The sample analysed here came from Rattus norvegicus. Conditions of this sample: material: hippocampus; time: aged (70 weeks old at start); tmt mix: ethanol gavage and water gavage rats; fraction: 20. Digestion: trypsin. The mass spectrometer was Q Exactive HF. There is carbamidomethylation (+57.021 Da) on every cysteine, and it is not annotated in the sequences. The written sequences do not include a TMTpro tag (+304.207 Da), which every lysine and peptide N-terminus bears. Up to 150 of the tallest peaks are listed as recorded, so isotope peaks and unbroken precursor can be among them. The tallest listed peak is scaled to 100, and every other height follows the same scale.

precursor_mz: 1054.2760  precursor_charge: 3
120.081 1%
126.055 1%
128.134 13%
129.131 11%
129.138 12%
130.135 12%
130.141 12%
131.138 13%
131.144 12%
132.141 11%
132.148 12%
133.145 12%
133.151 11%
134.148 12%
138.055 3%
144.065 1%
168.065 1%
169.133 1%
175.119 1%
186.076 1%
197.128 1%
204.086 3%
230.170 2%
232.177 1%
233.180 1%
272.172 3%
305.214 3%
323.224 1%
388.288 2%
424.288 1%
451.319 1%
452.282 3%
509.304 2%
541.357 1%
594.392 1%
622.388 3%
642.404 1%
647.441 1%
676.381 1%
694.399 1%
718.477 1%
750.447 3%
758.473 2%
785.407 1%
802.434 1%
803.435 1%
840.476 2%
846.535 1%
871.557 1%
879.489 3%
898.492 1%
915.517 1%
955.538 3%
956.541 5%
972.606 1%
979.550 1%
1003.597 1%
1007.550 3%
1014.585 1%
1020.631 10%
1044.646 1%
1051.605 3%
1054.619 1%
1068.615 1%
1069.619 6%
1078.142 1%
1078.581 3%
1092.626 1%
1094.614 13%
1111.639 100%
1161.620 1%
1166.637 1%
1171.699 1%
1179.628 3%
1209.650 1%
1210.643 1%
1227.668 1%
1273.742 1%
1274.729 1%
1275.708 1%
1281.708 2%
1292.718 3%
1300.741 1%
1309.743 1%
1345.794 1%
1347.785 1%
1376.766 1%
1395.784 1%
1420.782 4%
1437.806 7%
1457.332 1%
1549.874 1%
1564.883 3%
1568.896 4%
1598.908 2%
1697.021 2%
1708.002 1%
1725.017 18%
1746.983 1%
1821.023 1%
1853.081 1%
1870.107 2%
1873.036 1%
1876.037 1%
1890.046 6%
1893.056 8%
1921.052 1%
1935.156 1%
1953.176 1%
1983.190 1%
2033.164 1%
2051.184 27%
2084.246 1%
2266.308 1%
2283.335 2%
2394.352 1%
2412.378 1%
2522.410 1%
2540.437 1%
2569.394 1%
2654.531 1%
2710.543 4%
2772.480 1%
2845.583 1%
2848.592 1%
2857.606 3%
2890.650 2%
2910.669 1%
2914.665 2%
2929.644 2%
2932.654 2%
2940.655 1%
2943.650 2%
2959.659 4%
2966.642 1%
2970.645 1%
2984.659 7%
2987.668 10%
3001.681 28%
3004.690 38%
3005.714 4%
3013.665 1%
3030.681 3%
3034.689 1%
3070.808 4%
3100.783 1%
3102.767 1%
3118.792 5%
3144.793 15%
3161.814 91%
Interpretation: FGLQEQATLKPLDPVLCTLRPR 99%
Precursor error: -0.8 ppm | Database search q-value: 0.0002 | Taxon: Rattus norvegicus | Precursor neutral mass: 3159.806 Da
Explained peaks: y1 (175.119); y2 (272.172); y4 (541.357); y5 (642.404); y6 (802.434); y7 (915.517); y8 (1014.585); y9 (1111.639); b1 (452.282); b2 (509.304); b3 (622.388); b4 (750.447); b5 (879.489); b6 (1007.550); b7 (1078.581); b8 (1179.628); b9 (1292.718); b10 (1725.017); b12 (1935.156); y6-17 (785.407); y7-17 (898.492); y9-17 (1094.614); y10-17 (1209.650); y18-17 (2394.352); y19-17 (2522.410); b8-18 (1161.620); b10-17 (1708.002); b13-17 (2033.164); a1 (424.288); a3 (594.392); a6 (979.550); a10 (1697.021); TLK internal (647.441); ATLK internal (718.477); KPLD internal (758.473); imm. F (120.081); intact tag (305.214); tag reporter (128.134); tag reporter (129.131); tag reporter (129.138); tag reporter (130.135); tag reporter (130.141); tag reporter (131.138); tag reporter (131.144); tag reporter (132.141); tag reporter (132.148); tag reporter (133.145); tag reporter (133.151); tag reporter (134.148)